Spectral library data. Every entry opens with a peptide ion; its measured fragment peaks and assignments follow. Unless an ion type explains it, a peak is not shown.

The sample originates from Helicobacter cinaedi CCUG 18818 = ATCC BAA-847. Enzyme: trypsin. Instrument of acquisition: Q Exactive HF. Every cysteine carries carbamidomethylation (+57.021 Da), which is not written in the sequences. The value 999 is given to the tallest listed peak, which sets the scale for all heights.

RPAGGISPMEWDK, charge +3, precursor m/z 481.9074
m/z 101.07 (I=65) internal-AG-CO
m/z 129.07 (I=44) internal-AG
m/z 129.10 (I=806) y1-H2O
m/z 130.09 (I=196) y1-NH3
m/z 147.11 (I=309) y1
m/z 157.10 (I=95) internal-SP-CO
m/z 159.09 (I=999) imm W
m/z 173.13 (I=131) internal-IS-CO
m/z 185.09 (I=56) internal-SP
m/z 201.11 (I=162) internal-PM-CO
m/z 201.12 (I=162) internal-IS
m/z 226.12 (I=148) internal-PAG
m/z 229.10 (I=102) internal-PM
m/z 233.09 (I=43) internal-ME-CO
m/z 240.13 (I=74) internal-GIS-H2O
m/z 244.13 (I=120) y2-H2O
m/z 258.15 (I=93) internal-GIS
m/z 261.09 (I=80) internal-ME
m/z 262.14 (I=210) y2
m/z 311.18 (I=67) b7-H2O^2+
m/z 320.18 (I=138) b7^2+
m/z 358.14 (I=194) internal-PME
m/z 368.71 (I=40) b8^2+
m/z 382.22 (I=52) b4
m/z 403.18 (I=379) y6^2+
m/z 411.25 (I=138) a5
m/z 422.21 (I=37) b5-NH3
m/z 439.24 (I=864) b5
m/z 448.22 (I=273) y3
m/z 524.33 (I=779) a6
m/z 544.22 (I=56) internal-PMEW
m/z 552.33 (I=638) b6
m/z 559.25 (I=145) y4-H2O
m/z 577.26 (I=249) y4
m/z 611.37 (I=231) a7
m/z 621.35 (I=209) b7-H2O
m/z 639.36 (I=266) b7
m/z 659.25 (I=115) internal-PMEWD
m/z 708.31 (I=400) y5
m/z 805.36 (I=471) y6
m/z 850.43 (I=148) b9-NH3
m/z 892.39 (I=87) y7
Match confidence: 99%

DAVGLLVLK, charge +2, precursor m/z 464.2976
m/z 129.10 (I=188) y1-H2O
m/z 130.09 (I=111) y1-NH3
m/z 143.12 (I=103) internal-AV-CO
m/z 147.11 (I=240) y1
m/z 157.10 (I=42) internal-VG
m/z 159.08 (I=999) a2
m/z 171.11 (I=48) internal-AV
m/z 185.16 (I=69) internal-LV-CO
m/z 187.07 (I=647) b2
m/z 213.16 (I=46) internal-LV
m/z 227.18 (I=56) internal-LL
m/z 242.19 (I=60) y2-H2O
m/z 260.20 (I=440) y2
m/z 270.18 (I=123) internal-VGL
m/z 284.20 (I=579) internal-GLL
m/z 326.24 (I=45) internal-LLV
m/z 359.26 (I=232) y3
m/z 383.26 (I=418) internal-VGLL
m/z 472.35 (I=144) y4
m/z 585.44 (I=83) y5
m/z 642.45 (I=810) y6
m/z 741.52 (I=304) y7
Match confidence: 99%